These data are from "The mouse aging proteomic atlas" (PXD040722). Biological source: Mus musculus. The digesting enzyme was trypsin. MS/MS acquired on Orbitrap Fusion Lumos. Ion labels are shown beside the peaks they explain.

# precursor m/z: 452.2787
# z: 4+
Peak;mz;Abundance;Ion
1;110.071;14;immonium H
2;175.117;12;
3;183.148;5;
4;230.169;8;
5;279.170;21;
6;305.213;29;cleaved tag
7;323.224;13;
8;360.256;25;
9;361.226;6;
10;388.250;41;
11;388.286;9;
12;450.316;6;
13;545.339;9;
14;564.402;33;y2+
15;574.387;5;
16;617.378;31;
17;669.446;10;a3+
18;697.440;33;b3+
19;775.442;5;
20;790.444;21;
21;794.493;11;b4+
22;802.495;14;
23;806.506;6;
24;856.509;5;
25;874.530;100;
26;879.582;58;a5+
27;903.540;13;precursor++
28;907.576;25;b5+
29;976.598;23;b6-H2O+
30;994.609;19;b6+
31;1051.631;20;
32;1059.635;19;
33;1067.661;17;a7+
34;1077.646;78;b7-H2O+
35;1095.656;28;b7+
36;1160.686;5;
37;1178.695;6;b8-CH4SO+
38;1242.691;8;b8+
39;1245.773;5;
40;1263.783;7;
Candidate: (+304.21)-RVHPISTM(+15.99)IK(+304.21)
Probability correct: 0.98
Elemental formula: C68[13C]14H142N18[15N]4O20S | Theoretical neutral mass: 1805.0843 Da | Precursor error: +0.8 ppm | Matched intensity: 51% | Backbone bonds with an ion: 6 of 9 | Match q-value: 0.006 | From protein: L-lactate dehydrogenase A chain (Ldha, P06151) | Measured neutral mass: 1805.086 Da